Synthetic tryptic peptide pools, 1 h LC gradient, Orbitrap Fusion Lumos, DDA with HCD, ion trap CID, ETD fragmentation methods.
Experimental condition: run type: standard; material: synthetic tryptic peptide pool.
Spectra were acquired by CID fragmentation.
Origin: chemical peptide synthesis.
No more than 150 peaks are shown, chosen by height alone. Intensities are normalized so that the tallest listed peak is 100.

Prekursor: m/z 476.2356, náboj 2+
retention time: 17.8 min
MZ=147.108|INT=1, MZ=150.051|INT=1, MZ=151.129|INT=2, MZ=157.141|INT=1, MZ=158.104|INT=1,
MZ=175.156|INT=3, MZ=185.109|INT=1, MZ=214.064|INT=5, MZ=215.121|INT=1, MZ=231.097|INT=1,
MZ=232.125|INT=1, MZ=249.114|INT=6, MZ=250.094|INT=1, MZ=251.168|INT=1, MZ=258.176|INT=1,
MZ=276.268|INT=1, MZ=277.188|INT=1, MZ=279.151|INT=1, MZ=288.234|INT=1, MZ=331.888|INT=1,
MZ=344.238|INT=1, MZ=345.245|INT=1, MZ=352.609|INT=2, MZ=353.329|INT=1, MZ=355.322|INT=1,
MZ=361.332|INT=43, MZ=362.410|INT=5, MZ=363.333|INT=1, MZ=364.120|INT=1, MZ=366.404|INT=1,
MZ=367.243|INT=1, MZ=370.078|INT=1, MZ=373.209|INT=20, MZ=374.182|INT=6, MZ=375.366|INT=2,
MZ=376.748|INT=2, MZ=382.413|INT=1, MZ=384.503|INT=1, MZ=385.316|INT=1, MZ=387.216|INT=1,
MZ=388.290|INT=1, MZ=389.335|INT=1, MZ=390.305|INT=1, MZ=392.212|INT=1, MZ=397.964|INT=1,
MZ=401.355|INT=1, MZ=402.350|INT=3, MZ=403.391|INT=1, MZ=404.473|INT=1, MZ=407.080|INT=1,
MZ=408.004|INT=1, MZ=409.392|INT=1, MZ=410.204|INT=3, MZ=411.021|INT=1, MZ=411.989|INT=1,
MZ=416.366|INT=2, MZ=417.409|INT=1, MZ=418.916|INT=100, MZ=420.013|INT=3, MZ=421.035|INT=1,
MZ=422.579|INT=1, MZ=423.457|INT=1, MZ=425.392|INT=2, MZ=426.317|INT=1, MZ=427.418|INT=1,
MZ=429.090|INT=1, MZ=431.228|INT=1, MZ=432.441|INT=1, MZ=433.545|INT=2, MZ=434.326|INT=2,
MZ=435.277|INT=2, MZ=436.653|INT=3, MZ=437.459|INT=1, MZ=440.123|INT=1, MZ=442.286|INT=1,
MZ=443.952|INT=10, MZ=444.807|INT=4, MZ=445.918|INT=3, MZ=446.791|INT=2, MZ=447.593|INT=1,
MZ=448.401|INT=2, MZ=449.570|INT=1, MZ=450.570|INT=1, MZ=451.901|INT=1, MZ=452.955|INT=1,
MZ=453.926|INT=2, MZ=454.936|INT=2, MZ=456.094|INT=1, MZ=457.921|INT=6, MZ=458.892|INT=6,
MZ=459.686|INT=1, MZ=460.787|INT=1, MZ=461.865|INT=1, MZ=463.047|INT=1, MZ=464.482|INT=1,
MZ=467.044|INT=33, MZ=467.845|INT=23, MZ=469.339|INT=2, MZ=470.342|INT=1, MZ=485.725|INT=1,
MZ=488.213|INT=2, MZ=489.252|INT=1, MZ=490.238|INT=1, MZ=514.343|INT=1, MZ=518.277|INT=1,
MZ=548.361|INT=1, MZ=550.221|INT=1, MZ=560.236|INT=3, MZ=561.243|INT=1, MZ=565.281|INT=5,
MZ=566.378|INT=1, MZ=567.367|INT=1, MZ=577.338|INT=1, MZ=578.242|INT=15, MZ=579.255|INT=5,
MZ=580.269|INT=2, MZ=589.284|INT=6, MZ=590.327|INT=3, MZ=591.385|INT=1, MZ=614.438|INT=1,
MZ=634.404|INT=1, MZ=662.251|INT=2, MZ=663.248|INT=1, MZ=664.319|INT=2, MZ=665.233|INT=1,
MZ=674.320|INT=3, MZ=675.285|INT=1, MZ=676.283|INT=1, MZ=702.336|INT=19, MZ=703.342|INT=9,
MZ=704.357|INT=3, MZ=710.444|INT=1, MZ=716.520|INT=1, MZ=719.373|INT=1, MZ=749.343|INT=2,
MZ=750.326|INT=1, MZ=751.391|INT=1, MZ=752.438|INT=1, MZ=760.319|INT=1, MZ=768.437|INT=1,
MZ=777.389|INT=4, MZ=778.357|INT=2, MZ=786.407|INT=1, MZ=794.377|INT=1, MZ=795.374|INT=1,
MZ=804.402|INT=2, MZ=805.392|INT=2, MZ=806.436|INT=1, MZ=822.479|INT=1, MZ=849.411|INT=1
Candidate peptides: unknown